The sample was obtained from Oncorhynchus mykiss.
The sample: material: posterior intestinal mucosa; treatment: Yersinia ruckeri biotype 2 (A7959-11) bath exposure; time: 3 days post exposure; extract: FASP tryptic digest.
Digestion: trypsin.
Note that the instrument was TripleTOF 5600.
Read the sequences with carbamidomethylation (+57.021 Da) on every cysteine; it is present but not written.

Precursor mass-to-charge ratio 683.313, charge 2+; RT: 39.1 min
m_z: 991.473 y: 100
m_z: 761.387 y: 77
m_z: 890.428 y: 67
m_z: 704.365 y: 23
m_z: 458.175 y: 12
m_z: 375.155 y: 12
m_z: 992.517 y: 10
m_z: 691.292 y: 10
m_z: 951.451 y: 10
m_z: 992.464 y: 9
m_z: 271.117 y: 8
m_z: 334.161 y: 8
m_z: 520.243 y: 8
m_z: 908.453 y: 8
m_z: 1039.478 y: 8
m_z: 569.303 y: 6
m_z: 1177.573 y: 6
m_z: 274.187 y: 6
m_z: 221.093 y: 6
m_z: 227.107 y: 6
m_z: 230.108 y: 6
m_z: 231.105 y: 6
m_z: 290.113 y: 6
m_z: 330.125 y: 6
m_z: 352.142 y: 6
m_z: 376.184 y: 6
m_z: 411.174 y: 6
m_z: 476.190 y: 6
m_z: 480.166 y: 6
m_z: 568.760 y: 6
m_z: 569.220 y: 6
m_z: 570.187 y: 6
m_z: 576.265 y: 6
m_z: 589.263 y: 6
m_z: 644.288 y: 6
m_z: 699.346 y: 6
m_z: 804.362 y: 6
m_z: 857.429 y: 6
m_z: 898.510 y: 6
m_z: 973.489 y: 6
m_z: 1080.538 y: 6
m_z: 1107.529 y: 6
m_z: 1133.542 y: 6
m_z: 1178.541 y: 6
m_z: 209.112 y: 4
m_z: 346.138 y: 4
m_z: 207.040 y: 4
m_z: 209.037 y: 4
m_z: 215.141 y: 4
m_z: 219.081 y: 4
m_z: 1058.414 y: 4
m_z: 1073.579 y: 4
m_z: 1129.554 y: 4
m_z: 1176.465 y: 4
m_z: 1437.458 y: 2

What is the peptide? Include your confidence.
GMWTEGGGTNTVR
Confidence: near certain

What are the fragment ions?
274.187: y2
476.190: b4
704.365: y7
761.387: y8
890.428: y9
991.473: y10

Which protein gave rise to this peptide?
Staphylococcal nuclease domain-containing protein (A0A8C7R0Z8), residues 208 to 220 (not unique: other genes encoding it, 10).

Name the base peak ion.
The m/z 991.473 peak is y10, meaning the last 10 residues (TEGGGTNTVR), charge 1+.

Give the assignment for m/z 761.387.
That's y8 at m/z 761.387, in other words the last 8 residues (GGGTNTVR), charge 1+.

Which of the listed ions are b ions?
b4.